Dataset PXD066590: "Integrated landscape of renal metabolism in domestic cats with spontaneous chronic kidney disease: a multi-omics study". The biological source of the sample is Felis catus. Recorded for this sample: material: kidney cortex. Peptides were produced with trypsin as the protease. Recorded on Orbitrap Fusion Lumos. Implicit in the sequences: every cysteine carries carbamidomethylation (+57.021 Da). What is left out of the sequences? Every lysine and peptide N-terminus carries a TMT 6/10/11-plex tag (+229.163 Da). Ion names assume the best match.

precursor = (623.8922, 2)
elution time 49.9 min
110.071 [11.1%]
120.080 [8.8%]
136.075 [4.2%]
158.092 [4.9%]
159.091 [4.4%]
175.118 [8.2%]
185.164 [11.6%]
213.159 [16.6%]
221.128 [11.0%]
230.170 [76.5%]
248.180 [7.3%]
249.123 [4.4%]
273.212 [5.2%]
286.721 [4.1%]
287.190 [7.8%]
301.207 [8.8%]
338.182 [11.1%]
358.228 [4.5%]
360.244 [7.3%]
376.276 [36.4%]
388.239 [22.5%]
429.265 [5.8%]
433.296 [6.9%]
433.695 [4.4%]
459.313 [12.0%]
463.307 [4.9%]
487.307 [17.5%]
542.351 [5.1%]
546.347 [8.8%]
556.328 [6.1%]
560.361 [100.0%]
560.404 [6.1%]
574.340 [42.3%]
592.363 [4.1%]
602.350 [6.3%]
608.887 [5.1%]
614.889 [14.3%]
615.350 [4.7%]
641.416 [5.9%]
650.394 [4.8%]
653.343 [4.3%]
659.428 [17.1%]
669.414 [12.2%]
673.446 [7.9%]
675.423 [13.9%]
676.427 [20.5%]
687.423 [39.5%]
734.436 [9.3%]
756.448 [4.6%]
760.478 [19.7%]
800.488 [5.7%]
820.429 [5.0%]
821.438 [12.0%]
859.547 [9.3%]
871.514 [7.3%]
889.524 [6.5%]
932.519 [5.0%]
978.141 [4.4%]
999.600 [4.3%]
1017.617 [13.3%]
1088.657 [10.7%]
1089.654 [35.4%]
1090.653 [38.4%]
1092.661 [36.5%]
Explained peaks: 230.17 [whole tag]; 287.19 [b1]; 360.24 [a2]; 376.28 [y1]; 388.24 [b2]; 459.31 [a3]; 463.31 [y2]; 487.31 [b3]; 542.35 [y3-H2O]; 546.35 [a4]; 556.33 [b4-H2O]; 560.36 [y3]; 574.34 [b4]; 614.89 [prec-H2O++]; 659.43 [a5]; 669.41 [b5-H2O]; 673.45 [y4]; 687.42 [b5]; 760.48 [y5]; 859.55 [y6]; 871.51 [b7]
Top hit: GTVSLPSK (99%)
PTMs: only the fixed ones | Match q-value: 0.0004 | From protein: Cytochrome c oxidase assembly homolog COX15 (COX15, A0ABI7YH45) | Protein's organism: Felis catus | Observed mass: 1245.770 Da